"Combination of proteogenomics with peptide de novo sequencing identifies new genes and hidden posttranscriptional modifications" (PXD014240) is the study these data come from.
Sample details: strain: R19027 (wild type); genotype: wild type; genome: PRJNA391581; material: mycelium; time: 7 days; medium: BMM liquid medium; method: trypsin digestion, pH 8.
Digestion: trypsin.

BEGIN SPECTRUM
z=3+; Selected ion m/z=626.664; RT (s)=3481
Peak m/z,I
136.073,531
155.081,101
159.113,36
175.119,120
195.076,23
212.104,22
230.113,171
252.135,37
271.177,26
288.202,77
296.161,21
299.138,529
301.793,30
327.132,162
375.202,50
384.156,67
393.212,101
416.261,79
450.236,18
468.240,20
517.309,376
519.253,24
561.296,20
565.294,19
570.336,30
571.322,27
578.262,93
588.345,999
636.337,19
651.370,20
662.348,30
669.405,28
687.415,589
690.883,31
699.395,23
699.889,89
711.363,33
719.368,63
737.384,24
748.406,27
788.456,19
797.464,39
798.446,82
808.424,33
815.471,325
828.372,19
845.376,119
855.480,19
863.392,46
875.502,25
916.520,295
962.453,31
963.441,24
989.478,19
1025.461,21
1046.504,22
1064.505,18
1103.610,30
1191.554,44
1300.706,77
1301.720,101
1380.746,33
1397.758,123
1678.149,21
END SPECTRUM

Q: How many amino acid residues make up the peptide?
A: Its length is 17 residues.

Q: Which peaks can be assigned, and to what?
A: {"immonium Y": 136.07, "int. GP": 155.08, "y1": 175.12, "int. TQ-H2O": 212.10, "int. TQ": 230.11, "int. GPP": 252.14, "y2-NH3": 271.18, "y2": 288.20, "int. PPT": 296.16, "a2": 299.14, "b2": 327.13, "b3": 384.16, "int. PPPT": 393.21, "y3": 416.26, "y4": 517.31, "y5-H2O": 570.34, "y5-NH3": 571.32, "b5": 578.26, "y5": 588.35, "y6-H2O": 669.41, "y6": 687.42, "y13-NH3++": 690.88, "y13++": 699.40, "y7-H2O": 797.46, "y7-NH3": 798.45, "y7": 815.47, "b8-H2O": 845.38, "b8": 863.39, "y8": 916.52, "b9": 962.45, "b11": 1191.55, "y13-NH3": 1380.75, "y13": 1397.76}

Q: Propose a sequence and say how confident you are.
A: YYGPPPTSVTQVATQIR, almost certain, 99%

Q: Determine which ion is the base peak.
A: m/z 588.345 is labelled y5, which refers to the last 5 residues (ATQIR), charge 1+.

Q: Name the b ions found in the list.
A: b2, b3, b5, b8, b9 and b11.

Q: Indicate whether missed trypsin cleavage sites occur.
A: Missed sites: 0.

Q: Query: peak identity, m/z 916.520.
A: For m/z 916.520, the assignment is y8: the last 8 residues (TQVATQIR), charge 1+.